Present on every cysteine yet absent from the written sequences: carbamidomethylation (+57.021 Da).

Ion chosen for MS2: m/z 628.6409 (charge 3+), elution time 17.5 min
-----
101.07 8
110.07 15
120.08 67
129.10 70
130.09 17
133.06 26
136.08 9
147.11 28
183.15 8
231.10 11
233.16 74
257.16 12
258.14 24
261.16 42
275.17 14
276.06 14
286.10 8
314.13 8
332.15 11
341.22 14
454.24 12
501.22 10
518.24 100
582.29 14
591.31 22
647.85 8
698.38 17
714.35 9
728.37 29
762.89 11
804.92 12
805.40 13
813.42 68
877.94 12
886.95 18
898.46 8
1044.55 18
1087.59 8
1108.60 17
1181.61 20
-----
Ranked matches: {"DCTEYKVELVKEDQK": "90%"}
Formula: C80H130N20O30S
Calculated mass: 1882.8982 Da
Error: +1.4 ppm
Cleavages seen: 4 of 14
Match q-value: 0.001
Precursor neutral mass: 1882.901 Da
Order not fixed by the main ion series: D1-C2, T3-K6, V7-D13
Annotated peaks:
-----
101.07 8 "imm Q"
110.07 15 "?"
120.08 67 "?"
129.10 70 "y1-18"
130.09 17 "y1-17"
133.06 26 "?"
136.08 9 "imm Y"
147.11 28 "y1"
183.15 8 "?"
231.10 11 "?"
233.16 74 "?"
257.16 12 "y2-18"
258.14 24 "y2-17"
261.16 42 "?"
275.17 14 "y2"
276.06 14 "b2"
286.10 8 "?"
314.13 8 "?"
332.15 11 "?"
341.22 14 "?"
454.24 12 "?"
501.22 10 "?"
518.24 100 "?"
582.29 14 "?"
591.31 22 "?"
647.85 8 "?"
698.38 17 "?"
714.35 9 "?"
728.37 29 "?"
762.89 11 "?"
804.92 12 "?"
805.40 13 "?"
813.42 68 "?"
877.94 12 "?"
886.95 18 "?"
898.46 8 "?"
1044.55 18 "?"
1087.59 8 "y9"
1108.60 17 "?"
1181.61 20 "?"
-----

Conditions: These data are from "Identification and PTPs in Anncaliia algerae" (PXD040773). Source species: Anncaliia algerae. Spores germinated 2 h at 20 °C; polar tubes sonicated and purified by centrifugation; proteins extracted (total SDS/DTT, SDS, or sequential SDS then DTT), trypsin digested; nano-LC C18, Q Exactive HF-X, data-dependent acquisition, Mascot search. Conditions of this sample: material: purified polar tubes from germinated spores; extract: 2.5% SDS extract. Digestion of the proteins employed trypsin. Fragmentation by HCD.